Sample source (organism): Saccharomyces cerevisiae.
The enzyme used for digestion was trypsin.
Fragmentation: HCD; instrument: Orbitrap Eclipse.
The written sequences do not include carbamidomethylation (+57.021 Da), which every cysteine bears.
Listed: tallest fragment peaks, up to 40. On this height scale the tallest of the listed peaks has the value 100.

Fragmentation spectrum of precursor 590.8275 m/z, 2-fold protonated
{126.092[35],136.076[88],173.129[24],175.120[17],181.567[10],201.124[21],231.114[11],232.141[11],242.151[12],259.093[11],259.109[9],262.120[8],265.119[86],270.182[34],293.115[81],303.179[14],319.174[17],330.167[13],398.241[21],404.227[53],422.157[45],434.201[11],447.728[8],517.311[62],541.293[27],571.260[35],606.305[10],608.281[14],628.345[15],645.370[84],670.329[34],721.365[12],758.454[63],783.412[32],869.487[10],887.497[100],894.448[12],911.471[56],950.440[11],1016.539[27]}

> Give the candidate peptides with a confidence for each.
VK[+42.0106]QIVHDSGR 99%

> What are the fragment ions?
126.092 [imm. K(ac)-NH3], 175.120 [y1], 232.141 [y2], 270.182 [b2], 319.174 [y3], 398.241 [b3], 434.201 [y4], 447.728 [y8-NH3++], 541.293 [y9++], 571.260 [y5], 670.329 [y6], 783.412 [y7], 894.448 [y8-NH3], 911.471 [y8]

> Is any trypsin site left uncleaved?
No.

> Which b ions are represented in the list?
b2 and b3.

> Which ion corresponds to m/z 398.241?
You are looking at b3 at m/z 398.241, which corresponds to the first 3 residues (VKQ), charge 1+.

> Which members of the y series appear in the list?
y1, y2, y3, y4, y5, y6, y7, y8 and y9.